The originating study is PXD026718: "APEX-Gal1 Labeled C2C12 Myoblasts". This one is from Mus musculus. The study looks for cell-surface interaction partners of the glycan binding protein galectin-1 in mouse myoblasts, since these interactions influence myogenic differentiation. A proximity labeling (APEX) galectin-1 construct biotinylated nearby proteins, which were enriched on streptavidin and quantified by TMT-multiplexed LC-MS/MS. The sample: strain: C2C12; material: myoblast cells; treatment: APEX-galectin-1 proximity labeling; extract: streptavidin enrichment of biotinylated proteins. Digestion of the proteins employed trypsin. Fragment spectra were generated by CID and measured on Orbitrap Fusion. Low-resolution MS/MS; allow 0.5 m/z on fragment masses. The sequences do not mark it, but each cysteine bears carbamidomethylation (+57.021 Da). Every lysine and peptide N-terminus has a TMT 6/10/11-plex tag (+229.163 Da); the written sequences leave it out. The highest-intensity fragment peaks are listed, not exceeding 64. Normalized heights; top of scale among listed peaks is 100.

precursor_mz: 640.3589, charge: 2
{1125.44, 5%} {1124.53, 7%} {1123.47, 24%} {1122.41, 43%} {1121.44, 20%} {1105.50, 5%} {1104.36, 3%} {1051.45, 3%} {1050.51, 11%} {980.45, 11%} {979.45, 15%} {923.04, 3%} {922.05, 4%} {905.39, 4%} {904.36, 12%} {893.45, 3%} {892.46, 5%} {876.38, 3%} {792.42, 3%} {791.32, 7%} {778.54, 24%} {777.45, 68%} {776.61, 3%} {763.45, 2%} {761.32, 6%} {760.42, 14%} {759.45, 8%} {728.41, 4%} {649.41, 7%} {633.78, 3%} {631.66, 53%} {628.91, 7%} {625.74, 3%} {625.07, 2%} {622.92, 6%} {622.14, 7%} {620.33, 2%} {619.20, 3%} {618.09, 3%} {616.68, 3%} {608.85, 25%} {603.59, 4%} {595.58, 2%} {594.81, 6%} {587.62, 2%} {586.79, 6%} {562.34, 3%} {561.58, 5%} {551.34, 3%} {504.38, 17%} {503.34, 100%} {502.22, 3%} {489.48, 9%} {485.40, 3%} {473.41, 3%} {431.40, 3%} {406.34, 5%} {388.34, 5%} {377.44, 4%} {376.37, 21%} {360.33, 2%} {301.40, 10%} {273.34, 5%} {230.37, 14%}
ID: ASDQCLK 99%
Mods: only the fixed ones | Molecular formula: C48[13C]8H96N12[15N]2O17S | Monoisotopic mass: 1278.7008 Da | Mass error: +1.9 ppm | Matched intensity: 61% | Cleavages seen: 6 of 6 | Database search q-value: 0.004 | From protein: GDNF family receptor alpha-1 (Gfra1, P97785)
Interpreted peaks:
- y1, 376.37
- y2, 489.48
- y3, 649.41
- y4, 777.45
- y5, 892.46
- y6, 979.45
- b1, 301.40
- b2, 388.34
- b3, 503.34
- b5, 791.32
- b6, 904.36
- y4-H2O, 759.45
- y4-NH3, 760.42
- b3-H2O, 485.40
- a1, 273.34
- a2, 360.33
- a5, 763.45
- precursor-H2O^2, 631.66
- y1 iso1, 377.44
- b3 iso1, 504.38
- y4-NH3 iso1, 761.32
- y4 iso1, 778.54
- b5 iso1, 792.42
- y5 iso1, 893.45
- b6 iso1, 905.39
- y6 iso1, 980.45